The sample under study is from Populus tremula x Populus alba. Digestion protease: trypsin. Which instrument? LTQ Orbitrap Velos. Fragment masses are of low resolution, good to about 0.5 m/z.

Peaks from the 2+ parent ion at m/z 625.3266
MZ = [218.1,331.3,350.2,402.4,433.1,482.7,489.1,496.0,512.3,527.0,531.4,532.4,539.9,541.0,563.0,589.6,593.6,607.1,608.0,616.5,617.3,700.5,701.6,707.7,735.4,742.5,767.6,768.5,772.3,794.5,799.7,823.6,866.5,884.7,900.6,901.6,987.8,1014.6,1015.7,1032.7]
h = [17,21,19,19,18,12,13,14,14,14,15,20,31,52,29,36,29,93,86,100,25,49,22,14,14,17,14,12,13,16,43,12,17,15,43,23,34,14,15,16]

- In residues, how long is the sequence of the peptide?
  It has 12 residues.

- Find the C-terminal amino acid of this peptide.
  K, lysine.

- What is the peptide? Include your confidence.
  M[Oxidation]DSTVNALAIAK
Confidence: almost certain
Could also be: nothing close

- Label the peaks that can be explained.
  218.1 = y2; 331.3 = y3; 350.2 = b3; 402.4 = y4; 433.1 = b4-H2O; 532.4 = b5-H2O; 616.5 = precursor-H2O++; 700.5 = y7; 701.6 = y7 iso1; 735.4 = b7; 799.7 = y8; 900.6 = y9; 901.6 = y9 iso1; 987.8 = y10; 1014.6 = b10-H2O; 1032.7 = b10

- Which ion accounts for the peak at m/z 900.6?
  The annotation at m/z 900.6 is y9, which stands for the last 9 residues (TVNALAIAK), charge 1+.